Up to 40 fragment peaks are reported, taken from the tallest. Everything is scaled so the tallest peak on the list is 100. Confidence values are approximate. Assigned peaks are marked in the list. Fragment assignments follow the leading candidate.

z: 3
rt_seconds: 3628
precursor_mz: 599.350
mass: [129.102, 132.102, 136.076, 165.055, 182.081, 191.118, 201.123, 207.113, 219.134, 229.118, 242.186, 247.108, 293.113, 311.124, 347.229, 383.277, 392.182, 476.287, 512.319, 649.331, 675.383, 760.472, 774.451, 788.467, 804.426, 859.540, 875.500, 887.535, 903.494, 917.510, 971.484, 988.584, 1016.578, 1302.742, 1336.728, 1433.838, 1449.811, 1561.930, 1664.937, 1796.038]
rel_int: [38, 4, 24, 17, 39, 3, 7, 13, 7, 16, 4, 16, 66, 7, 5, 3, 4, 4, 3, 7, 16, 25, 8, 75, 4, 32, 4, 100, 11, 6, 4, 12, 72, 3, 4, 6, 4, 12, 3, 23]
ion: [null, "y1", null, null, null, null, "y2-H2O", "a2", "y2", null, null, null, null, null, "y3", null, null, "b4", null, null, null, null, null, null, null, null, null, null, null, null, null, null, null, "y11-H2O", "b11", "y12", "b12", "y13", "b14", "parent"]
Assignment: SFKLQTKEFQVLKSL (90%)
Elemental formula: C84H138N20O23 | Theoretical neutral mass: 1795.0244 Da | Matched intensity: 14% | Protein: Beta-galactoside alpha-2,6-sialyltransferase 1 (ST6GAL1, P15907) | Protein positions: 37-51 | Measured neutral mass: 1795.028 Da | Order not shown by the fragments: S1-F2, Q5-V11
Another precursor seems to contribute: LIREYIVEY/2 at m/z 599.33, with y1 182.081, y2 311.124, b3 383.277, b4 512.319, b5 675.383, b6 788.467, b7 887.535, y7 971.484, b8 1016.578

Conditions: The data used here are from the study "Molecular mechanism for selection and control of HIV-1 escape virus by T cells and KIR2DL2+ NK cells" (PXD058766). Species in the dataset: Homo sapiens and Human immunodeficiency virus 1. Sample conditions: strain: CD4.221-C*12:02; material: B lymphoblastoid cells; treatment: HIV-1 NL4-3 PolV472A infection; genotype: virus Pol V472A mutant; time: 3 days post infection; extract: HLA class I peptides (W6/32 immunoprecipitation); fraction: even fraction pool. Enzyme: none (no digestion step). Acquisition instrument: Q Exactive HF.